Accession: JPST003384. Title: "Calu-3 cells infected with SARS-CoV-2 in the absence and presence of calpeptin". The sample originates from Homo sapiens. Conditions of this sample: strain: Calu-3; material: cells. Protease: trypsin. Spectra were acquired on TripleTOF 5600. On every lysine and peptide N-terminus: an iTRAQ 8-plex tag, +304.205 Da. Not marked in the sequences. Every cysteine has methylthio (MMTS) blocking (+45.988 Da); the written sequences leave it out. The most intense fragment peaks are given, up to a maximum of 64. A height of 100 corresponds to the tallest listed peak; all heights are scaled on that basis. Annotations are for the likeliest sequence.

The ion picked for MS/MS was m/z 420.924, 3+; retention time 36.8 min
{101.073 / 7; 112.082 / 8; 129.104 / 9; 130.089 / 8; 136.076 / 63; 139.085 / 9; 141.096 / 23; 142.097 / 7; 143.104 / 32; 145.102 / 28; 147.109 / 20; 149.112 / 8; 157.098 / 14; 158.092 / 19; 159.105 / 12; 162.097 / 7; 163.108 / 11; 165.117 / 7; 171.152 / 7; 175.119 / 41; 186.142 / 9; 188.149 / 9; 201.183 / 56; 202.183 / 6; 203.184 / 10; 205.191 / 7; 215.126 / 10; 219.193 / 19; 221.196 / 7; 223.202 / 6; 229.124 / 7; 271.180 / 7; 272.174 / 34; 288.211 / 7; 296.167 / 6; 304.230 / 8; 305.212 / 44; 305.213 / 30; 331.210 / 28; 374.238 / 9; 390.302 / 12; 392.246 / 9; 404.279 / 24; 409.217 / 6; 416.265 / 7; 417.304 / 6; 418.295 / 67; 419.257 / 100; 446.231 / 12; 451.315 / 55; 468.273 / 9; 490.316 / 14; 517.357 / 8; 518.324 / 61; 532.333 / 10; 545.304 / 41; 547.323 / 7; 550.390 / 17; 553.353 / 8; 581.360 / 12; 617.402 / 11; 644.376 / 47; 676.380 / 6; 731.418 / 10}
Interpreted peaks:
y1+ +R: 175.12
y3+ +GV: 331.21
y4+ +D: 446.23
y5+ +V: 545.30
y6+ +V: 644.38
b1+ +N: 419.26
b2+ +V: 518.32
b3+ +V: 617.40
y1-NH3+: 158.09
intact tag: 305.21
Top hit: NVVVVDGVR (confidence 99%)
Mods: only the fixed ones; Calculated monoisotopic mass: 1259.7504 Da; Share of listed intensity explained: 32%; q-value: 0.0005; Protein: Trifunctional enzyme subunit beta, mitochondrial (HADHB, P55084); Precursor neutral mass: 1259.750 Da; Residues the ladder does not order: G7-V8